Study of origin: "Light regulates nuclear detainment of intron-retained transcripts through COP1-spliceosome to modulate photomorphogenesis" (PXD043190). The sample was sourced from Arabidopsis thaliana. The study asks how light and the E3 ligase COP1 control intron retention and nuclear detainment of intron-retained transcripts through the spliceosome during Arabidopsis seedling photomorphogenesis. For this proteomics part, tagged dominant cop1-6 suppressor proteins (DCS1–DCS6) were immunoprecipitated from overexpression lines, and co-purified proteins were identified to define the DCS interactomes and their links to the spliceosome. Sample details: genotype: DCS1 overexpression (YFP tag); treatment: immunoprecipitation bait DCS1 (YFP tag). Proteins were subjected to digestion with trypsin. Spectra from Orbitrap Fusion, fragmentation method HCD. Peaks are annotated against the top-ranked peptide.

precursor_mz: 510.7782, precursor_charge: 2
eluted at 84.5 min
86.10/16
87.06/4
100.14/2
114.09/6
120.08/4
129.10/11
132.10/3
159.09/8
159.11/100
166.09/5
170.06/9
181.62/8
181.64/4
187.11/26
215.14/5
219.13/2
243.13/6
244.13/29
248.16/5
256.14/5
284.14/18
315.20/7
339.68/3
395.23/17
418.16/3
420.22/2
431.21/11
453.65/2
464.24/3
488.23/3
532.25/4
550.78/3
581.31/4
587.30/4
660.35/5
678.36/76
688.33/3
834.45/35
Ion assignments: imm. F (120.08), y(1)-18 (129.10), imm. W (159.09), a(2) (159.11), b(2) (187.11), b(3) (244.13), y(2) (248.16), PW-28 internal (256.14), PW internal (284.14), y(5)(2+) (339.68), y(3) (395.23), PWF internal (431.21), PWFT internal (532.25), y(4) (581.31), y(5)-18 (660.35), y(5) (678.36), y(7) (834.45)
Sequences that fit: {"SVGVPWFTK": "99%"}
Modifications: none; Chemical formula: C50H73N11O12; Explained intensity: 78%; Precursor neutral mass: 1019.542 Da; Order taken from the database: S1-V2, T8-K9